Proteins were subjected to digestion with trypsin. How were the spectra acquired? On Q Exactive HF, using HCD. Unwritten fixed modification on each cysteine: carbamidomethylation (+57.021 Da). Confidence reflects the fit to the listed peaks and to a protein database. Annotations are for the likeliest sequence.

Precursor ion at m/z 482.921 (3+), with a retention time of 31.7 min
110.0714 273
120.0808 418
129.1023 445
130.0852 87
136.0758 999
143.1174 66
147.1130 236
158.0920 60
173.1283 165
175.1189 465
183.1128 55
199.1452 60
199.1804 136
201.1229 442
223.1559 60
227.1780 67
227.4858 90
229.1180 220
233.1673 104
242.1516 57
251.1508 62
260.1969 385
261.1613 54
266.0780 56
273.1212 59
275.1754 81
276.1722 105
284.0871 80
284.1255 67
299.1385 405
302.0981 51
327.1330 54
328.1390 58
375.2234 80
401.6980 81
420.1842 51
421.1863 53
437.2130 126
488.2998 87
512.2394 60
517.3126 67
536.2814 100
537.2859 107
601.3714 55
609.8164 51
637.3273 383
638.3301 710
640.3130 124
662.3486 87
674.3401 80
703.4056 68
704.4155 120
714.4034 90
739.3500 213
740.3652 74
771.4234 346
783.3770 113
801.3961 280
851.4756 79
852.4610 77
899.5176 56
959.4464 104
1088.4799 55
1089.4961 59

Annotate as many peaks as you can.
147.1130 y1 | 260.1969 y2 | 375.2234 y3 | 714.4034 y6 | 771.4234 y7 | 899.5176 y8 | 609.8164 y11^2 | 674.3401 y12^2 | 229.1180 b2 | 959.4464 b9 | 129.1023 y1-H2O | 130.0852 y1-NH3 | 201.1229 a2 | 284.0871 internal EGD-H2O | 284.1255 internal GPE | 302.0981 internal EGD | 120.0808 imm. F

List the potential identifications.
VEGDFKGPEIDLK [very strong, 99%]

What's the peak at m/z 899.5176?
The peak at m/z 899.5176 belongs to y8, i.e. the last 8 residues (KGPEIDLK), charge 1+.

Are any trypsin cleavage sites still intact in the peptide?
n = 1; after K6.